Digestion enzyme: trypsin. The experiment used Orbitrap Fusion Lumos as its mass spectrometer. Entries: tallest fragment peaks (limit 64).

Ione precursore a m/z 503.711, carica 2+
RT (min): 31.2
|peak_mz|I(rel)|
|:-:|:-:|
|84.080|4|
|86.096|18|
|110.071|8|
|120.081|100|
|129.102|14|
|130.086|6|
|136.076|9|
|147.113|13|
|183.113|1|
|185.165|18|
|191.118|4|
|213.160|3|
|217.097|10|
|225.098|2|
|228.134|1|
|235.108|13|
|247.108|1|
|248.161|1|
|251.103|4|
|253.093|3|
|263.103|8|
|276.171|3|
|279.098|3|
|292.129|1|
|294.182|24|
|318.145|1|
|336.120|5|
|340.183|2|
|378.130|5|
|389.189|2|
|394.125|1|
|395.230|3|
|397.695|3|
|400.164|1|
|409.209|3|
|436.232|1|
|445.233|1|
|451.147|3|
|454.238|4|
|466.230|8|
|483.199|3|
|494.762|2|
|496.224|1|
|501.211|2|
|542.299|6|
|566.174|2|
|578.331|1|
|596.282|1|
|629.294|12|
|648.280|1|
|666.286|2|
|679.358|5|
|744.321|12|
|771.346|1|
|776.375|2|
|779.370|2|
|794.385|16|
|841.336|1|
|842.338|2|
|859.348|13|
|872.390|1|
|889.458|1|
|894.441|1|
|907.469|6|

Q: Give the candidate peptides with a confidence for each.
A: FDDYGDFK 0.99

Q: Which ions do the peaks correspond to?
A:
147.113,y_1
294.182,y_2
409.209,y_3
466.230,y_4
629.294,y_5
744.321,y_6
859.348,y_7
263.103,b_2
378.130,b_3
129.102,y_1-H2O
130.086,y_1-NH3
276.171,y_2-H2O
841.336,y_7-H2O
235.108,a_2
251.103,internal-DY-CO
279.098,internal-DY
336.120,internal-DYG
394.125,internal-DDY
451.147,internal-DDYG
84.080,Imm-K-NH3
120.081,Imm-F
136.076,Imm-Y

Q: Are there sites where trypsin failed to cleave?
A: The peptide contains none.